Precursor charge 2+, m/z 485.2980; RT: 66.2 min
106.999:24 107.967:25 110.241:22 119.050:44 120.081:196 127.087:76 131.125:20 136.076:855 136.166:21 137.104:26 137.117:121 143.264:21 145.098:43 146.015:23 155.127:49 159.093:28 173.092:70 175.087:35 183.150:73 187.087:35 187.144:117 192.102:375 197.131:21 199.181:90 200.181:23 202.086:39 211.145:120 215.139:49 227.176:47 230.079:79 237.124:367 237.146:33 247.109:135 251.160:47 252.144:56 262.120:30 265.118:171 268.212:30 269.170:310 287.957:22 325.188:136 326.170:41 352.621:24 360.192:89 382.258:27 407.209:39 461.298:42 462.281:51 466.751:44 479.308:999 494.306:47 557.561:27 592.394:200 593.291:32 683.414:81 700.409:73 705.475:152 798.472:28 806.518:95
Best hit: YTIIPLNK[+8.0142] (prob. 99%)
Formula: C40[13C]6H76N8[15N]2O12
Protein match: Structural maintenance of chromosomes protein 2 (SMC2, O95347)
Stretches of unproven order: none
Ion assignments: 155.127 = y1; 269.170 = y2; 382.258 = y3; 479.308 = y4; 592.394 = y5; 705.475 = y6; 806.518 = y7; 265.118 = b2; 137.117 = y1-H2O; 251.160 = y2-H2O; 252.144 = y2-NH3; 461.298 = y4-H2O; 462.281 = y4-NH3; 247.109 = b2-H2O; 360.192 = b3-H2O; 683.414 = b6-H2O; 237.124 = a2; 183.150 = IP-CO internal; 187.144 = TI-CO internal; 199.181 = II-CO internal; 211.145 = IP internal; 215.139 = TI internal; 227.176 = II internal; 325.188 = PLN internal; 136.076 = Y immonium

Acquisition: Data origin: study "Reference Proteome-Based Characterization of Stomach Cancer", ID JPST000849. Material from Homo sapiens was analysed. Sample conditions: strain: MKN-74; material: cells; health: stomach cancer; fraction: fraction 7. Proteins were cut into peptides with trypsin. Measured on Q Exactive (HCD).